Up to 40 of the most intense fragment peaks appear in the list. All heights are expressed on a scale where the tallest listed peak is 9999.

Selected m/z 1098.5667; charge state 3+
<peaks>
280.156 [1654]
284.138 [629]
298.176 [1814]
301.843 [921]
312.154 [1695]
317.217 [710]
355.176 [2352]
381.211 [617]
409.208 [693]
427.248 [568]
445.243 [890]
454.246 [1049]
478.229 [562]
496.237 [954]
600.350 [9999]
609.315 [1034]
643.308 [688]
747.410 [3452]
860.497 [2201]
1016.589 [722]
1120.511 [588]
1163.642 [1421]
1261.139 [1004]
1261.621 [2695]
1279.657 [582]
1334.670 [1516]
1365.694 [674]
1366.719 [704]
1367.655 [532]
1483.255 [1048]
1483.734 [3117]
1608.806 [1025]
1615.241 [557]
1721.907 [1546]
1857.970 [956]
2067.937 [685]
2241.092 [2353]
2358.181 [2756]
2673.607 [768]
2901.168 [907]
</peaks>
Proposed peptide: LSEPSLFYVQNSAHLNQSDFGVLFPWAVK (90%)
Monoisotopic mass: 3292.6557 Da | Precursor error: +6.8 ppm | Matched intensity: 62% | Source protein: Putative phospholipase (SMACR_07063, A0A8S8ZTS7) | Position in protein: 405-433 | Neutral mass: 3292.678 Da | Order not shown by the fragments: L1-S12, H14-D19, G21-V22, P25-W26, A27-K29
Ions assigned:
ion	m/z
y3	317.217
y5	600.350
y6	747.410
y7	860.497
y9	1016.589
y10	1163.642
y16	1857.970
b12	1365.694
y20-NH3	2241.092
b3-H2O	312.154
b4-H2O	409.208
b5-H2O	496.237
b6-H2O	609.315
b11-NH3	1261.621
PW internal	284.138
PSL internal	298.176
PWA internal	355.176
PSLF internal	445.243
PWAV internal	454.246

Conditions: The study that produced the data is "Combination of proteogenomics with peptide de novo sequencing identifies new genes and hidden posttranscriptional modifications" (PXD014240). Sample organism: Sordaria macrospora. Recorded for this sample: strain: R19027 (wild type); genotype: wild type; genome: PRJNA391581; material: mycelium; time: 7 days; medium: BMM liquid medium; method: trypsin digestion, pH 8. Proteins were proteolysed with trypsin.